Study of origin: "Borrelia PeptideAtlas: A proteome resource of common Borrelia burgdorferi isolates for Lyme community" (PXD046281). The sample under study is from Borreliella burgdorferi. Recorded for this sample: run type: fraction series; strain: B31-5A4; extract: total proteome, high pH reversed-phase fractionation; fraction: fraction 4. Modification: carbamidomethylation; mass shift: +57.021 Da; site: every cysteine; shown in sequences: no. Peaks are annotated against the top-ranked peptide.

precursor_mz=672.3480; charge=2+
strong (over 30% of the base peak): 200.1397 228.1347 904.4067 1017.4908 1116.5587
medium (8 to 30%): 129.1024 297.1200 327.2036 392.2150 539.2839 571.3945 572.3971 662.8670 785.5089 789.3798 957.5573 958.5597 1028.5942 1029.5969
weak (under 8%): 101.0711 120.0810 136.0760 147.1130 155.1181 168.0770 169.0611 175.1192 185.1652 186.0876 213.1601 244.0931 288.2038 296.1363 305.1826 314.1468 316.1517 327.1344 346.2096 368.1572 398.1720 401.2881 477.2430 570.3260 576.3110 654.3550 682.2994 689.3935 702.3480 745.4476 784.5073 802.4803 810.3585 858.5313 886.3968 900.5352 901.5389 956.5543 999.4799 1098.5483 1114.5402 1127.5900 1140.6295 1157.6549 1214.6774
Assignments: none
Proposed peptide: no peptide assigned
Observed mass: 1342.681 Da